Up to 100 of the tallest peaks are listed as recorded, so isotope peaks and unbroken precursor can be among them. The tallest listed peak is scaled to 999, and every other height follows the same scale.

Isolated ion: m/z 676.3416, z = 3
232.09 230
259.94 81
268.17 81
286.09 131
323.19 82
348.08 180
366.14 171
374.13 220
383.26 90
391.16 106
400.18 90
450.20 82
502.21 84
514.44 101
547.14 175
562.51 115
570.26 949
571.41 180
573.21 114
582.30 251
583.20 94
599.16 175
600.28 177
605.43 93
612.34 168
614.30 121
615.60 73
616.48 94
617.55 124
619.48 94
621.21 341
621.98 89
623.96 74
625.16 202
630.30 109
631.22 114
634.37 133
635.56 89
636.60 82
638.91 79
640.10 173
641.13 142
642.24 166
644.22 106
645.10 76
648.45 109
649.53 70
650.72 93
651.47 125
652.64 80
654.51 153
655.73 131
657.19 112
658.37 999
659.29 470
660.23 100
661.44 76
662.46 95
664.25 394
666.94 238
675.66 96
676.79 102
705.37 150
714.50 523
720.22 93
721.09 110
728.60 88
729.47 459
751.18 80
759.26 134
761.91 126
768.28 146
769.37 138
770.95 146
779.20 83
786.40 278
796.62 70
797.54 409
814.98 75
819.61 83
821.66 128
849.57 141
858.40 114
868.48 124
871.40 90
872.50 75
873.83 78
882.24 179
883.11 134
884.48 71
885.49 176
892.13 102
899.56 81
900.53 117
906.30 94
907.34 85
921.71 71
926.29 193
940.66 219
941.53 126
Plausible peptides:
1. SANLTLWVDTEQVPYYK (0.99)
Theoretical neutral mass: 2026.0048 Da
Error: -0.9 ppm
Matched intensity: 27%
Bonds covered: 8 of 16
Fragment annotation: y4 = 570.26, y6 = 797.54, y8++ = 514.44, y10++ = 621.21, y11++ = 714.50, y12++ = 770.95, y13++ = 821.66, b6 = 600.28, b7 = 786.40, b8 = 885.49, b13++ = 729.47, b6-H2O = 582.30, y4 isotope = 571.41, b6-H2O isotope = 583.20

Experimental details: Digestion was done with trypsin. Spectra were recorded on LTQ Orbitrap Velos using CID fragmentation. Expect fragment mass errors of up to 0.5 m/z.